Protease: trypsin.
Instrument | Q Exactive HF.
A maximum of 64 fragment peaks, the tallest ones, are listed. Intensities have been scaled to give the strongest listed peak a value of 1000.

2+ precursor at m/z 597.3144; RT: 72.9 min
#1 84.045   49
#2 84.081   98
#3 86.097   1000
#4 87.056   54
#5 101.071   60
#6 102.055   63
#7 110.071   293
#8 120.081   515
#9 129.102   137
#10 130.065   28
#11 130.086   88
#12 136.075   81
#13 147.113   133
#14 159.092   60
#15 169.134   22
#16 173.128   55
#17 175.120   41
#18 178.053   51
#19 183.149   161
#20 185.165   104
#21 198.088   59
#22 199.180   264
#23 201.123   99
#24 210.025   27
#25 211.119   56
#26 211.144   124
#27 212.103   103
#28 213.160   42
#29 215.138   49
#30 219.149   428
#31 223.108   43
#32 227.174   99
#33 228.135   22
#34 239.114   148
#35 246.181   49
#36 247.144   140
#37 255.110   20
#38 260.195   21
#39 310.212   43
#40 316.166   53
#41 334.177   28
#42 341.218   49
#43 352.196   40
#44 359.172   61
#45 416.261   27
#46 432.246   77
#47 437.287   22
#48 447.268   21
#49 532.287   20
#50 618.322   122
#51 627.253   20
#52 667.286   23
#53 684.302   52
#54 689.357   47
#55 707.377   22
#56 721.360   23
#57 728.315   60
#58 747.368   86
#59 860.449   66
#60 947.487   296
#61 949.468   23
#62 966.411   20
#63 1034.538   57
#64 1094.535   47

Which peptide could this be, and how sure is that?
VFSLQ(deam)WGEVK, 99%

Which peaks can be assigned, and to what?
147.113 (y1) | 246.181 (y2) | 432.246 (y4) | 618.322 (y5) | 747.368 (y6) | 860.449 (y7) | 947.487 (y8) | 1094.535 (y9) | 247.144 (b2) | 334.177 (b3) | 447.268 (b4) | 129.102 (y1-18) | 130.086 (y1-17) | 316.166 (b3-18) | 219.149 (a2) | 173.128 (internal-SL-28) | 201.123 (internal-SL) | 84.045 (imm(E-18)) | 84.081 (imm(K-17)) | 86.097 (imm(L/I)) | 102.055 (imm(E)) | 120.081 (imm(F)) | 159.092 (imm(W))

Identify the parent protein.
Complement factor I (CFI, P05156), residues 481 to 490.

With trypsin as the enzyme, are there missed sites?
Missed sites: 0.

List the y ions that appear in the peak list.
y1, y2, y4, y5, y6, y7, y8 and y9.

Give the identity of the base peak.
The ion imm(L/I) gives the peak at m/z 86.097; it corresponds to the immonium ion of leucine or isoleucine.